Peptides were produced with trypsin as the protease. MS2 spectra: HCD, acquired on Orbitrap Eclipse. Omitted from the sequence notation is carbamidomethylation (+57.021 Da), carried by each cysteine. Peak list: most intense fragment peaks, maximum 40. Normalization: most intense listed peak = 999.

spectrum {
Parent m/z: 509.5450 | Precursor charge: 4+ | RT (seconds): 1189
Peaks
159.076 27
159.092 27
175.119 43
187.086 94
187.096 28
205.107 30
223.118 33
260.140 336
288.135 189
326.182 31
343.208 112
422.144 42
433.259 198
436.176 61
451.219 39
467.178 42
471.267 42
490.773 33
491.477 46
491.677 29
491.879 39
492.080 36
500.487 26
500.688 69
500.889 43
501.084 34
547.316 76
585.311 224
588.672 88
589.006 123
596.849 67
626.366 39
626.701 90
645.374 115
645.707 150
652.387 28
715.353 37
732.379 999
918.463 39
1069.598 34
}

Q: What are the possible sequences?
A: TGLTNRTVVIDGRGHLLGR (prob. 0.99)

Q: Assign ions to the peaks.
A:
* 433.259 = y8^2
* 645.707 = y18^3 13C
* 589.006 = y16^3 13C
* 645.374 = y18^3
* 588.672 = y16^3
* 547.316 = y10^2
* 596.849 = y11^2
* 175.119 = y1
* 626.366 = y17^3
* 490.773 = y9^2
* 652.387 = y6
* 159.076 = b2

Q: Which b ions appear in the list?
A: b2.

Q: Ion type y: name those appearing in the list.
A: y1, y6, y8, y9, y10, y11, y16, y17 and y18.

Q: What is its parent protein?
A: Large ribosomal subunit protein uL13 (RpL13A, Q9VNE9), residues 2 to 20.